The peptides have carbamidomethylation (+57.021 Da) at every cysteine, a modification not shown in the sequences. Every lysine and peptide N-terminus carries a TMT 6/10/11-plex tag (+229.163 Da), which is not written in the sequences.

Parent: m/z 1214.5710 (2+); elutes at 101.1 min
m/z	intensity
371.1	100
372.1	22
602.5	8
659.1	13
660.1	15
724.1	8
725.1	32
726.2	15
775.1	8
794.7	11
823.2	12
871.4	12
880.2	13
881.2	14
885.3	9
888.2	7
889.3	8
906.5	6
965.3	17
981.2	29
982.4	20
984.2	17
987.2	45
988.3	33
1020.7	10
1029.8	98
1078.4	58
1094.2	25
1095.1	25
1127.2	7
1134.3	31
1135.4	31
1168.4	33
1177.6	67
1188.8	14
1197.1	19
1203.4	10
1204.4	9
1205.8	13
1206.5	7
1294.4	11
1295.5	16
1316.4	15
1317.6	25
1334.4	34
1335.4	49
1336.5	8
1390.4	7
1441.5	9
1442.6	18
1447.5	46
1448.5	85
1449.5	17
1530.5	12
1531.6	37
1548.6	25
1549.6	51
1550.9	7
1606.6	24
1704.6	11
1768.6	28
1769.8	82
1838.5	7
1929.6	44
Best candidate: HGGEDYVFSLLTGYCEPPTG
Match confidence: 99%
Other candidates: none close
Molecular formula: C106[13C]4H159N24[15N]O35S | Protein match: Cytochrome c1, heme protein, mitochondrial (Cyc1, Q9D0M3) | Position in protein: 205-224 | Organism: Mus musculus | Neutral mass: 2427.127 Da | Peptide ends: one end was not made by the enzyme
Peak identities:
- y4, 371.1
- y4 iso1, 372.1
- y6, 660.1
- b5, 725.1
- b5 iso1, 726.2
- y7, 823.2
- y8, 880.2
- b6, 888.2
- y9, 981.2
- y9 iso1, 982.4
- b7, 987.2
- b7 iso1, 988.3
- y10, 1094.2
- b8, 1134.3
- b9-H2O, 1203.4
- parent-NH3^2+, 1206.5
- y12, 1294.4
- b10-H2O, 1316.4
- b10, 1334.4
- y13, 1441.5
- b11, 1447.5
- b12-H2O, 1530.5
- b12, 1548.6
- b14, 1768.6

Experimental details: The material is from Mus musculus. Proteins were cut into peptides with trypsin. Fragmentation: CID. The fragment scans are low resolution (about ±0.5 m/z).